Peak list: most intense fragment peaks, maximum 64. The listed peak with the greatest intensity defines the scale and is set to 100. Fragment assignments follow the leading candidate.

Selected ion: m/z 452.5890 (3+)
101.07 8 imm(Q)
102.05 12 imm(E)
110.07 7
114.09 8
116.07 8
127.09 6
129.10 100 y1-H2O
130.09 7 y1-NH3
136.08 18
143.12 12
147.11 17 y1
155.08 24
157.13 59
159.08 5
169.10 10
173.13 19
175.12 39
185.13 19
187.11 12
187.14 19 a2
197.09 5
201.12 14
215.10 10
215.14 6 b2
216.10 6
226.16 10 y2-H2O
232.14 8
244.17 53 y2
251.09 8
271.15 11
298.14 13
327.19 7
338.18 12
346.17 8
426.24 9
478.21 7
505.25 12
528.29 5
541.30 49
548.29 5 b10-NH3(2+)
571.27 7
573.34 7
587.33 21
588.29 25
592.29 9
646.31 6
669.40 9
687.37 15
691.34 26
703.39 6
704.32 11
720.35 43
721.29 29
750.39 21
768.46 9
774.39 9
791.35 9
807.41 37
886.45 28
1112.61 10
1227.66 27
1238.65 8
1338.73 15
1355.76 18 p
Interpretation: ITPQVNTTEKPK
P(correct): 0.80
Lower-ranked matches: nothing close
Neutral mass: 1354.745 Da

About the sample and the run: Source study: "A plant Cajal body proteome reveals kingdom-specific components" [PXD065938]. The analysed material came from Nicotiana benthamiana. The digesting enzyme was trypsin. Processing: isotope clusters collapsed and converted to charge 1; other peaks left as measured.